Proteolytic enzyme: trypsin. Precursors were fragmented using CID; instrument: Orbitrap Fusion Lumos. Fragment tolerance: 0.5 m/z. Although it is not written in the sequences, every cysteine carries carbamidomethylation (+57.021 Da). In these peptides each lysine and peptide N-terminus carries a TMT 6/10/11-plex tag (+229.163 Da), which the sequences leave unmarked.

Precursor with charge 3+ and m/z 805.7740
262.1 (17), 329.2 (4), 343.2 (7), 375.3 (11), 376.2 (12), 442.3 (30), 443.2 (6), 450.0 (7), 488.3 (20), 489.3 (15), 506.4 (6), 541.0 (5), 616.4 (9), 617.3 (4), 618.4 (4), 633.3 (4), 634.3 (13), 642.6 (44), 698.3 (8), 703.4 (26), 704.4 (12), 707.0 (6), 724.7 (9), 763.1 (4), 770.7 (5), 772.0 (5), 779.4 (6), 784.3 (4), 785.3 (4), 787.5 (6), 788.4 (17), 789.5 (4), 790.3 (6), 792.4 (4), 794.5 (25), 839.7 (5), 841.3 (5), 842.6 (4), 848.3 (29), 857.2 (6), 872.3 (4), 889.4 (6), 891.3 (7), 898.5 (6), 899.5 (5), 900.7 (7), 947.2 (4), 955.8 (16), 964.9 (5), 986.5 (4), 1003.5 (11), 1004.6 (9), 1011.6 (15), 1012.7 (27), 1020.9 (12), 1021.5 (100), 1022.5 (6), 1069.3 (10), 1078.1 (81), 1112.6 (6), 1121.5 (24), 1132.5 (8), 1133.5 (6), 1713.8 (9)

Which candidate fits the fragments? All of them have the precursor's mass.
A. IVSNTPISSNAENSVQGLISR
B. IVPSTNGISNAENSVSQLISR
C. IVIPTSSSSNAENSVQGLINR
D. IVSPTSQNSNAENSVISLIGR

IVPSTNGISNAENSVSQLISR, choice B.

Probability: 99%
Peak identities: 262.1 (y2) | 343.2 (b1) | 375.3 (y3) | 442.3 (b2) | 443.2 (b2 13C) | 488.3 (y4) | 616.4 (y5) | 617.3 (y5 13C) | 633.3 (b11-H2O^2) | 642.6 (b11^2) | 703.4 (y6) | 704.4 (y6 13C) | 707.0 (b12^2) | 788.4 (y15^2) | 857.2 (b15^2) | 889.4 (y8) | 898.5 (b7) | 900.7 (b16^2) | 986.5 (y9-NH3) | 1003.5 (y9) | 1004.6 (y9 13C) | 1011.6 (b8) | 1021.5 (b18^2) | 1078.1 (b19^2) | 1121.5 (b20^2) | 1132.5 (y10) | 1133.5 (y10 13C)